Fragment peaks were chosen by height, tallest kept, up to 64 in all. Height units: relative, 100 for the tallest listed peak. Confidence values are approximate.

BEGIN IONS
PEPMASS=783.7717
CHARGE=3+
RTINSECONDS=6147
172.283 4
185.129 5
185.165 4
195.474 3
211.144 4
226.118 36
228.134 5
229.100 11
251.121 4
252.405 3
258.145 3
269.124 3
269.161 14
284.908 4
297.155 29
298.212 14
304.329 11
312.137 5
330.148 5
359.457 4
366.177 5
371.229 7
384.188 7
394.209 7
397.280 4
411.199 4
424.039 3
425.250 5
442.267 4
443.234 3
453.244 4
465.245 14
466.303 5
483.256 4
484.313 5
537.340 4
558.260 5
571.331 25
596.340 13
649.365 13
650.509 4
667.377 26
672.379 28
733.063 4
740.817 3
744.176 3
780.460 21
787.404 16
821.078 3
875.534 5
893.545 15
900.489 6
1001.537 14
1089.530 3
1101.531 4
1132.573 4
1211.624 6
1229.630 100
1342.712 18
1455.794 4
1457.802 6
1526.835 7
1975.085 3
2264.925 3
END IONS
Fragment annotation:
ion	m/z
y5	571.331
y6	672.379
y7	787.404
y7^2+	394.209
y8	900.489
y9	1001.537
y10	1132.573
y11	1229.630
y12	1342.712
y13	1455.794
y14	1526.835
b3	228.134
b6	453.244
y11-H2O	1211.624
a6	425.250
internal PGA	226.118
internal ASV	258.145
internal PGN	269.124
internal PGAA	297.155
internal LAI	298.212
internal PMT-H2O	312.137
internal PMT	330.148
internal ASVL	371.229
internal PGAAS	384.188
internal VLAI	397.280
internal LPMT	443.234
internal PGAASV	483.256
internal PMTLD	558.260
Candidate sequences: {"GGLPGAASVLAILPMTLDTPGNRK": "near certain, 99%"}
Mods: none | Intensity explained: 60% | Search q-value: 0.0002 | Precursor neutral mass: 2348.293 Da | Stretches of unproven order: G1-L3, P4-A6, A7-L10, P20-K24

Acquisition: Protease for the digest: trypsin. MS/MS acquired on Q Exactive.